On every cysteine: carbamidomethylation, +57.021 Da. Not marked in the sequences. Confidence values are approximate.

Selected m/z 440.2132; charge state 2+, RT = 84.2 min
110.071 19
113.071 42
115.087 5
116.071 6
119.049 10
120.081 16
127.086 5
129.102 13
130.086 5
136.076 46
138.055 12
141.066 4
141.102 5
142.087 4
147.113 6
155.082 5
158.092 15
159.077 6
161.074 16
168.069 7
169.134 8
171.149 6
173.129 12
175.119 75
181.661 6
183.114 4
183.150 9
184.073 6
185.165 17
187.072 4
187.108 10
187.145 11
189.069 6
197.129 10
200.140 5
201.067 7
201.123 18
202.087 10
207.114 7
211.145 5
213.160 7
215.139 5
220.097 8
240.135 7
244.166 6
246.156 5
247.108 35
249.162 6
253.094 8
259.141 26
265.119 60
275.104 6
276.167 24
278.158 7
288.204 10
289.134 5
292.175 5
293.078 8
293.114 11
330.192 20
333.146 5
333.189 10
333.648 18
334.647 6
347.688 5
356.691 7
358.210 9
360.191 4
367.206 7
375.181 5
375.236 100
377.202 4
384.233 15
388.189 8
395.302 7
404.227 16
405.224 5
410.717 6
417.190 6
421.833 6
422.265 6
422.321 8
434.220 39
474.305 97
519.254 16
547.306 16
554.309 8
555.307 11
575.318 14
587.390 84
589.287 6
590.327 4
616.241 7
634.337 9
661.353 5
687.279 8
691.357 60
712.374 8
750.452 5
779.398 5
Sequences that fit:
  GMGSLGAMR (99%)
Modifications: none
Elemental formula: C34H62N12O11S2
Theoretical neutral mass: 878.4102 Da
Precursor error: +1.8 ppm
Matched intensity: 18%
Cleavages seen: 6 of 8
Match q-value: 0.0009
Taxon: Mycobacterium tuberculosis
Peaks accounted for: {"175.119": "y1", "691.357": "y7", "434.220": "y4", "161.074": "a2", "547.306": "y5", "158.092": "y1-17", "634.337": "y6", "189.069": "b2", "417.190": "y4-17", "289.134": "y2-17", "377.202": "y3"}
Likely also present: EYLVVTR [z=2] - y2 276.167, b2 293.114, y3 375.236, y4 474.305, y5 587.390, y6 750.452

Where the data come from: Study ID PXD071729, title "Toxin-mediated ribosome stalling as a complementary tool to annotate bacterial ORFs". In terms of species, the sample is from Mycobacterium tuberculosis H37Rv. The digest was prepared with trypsin. Acquisition was done on Orbitrap Eclipse.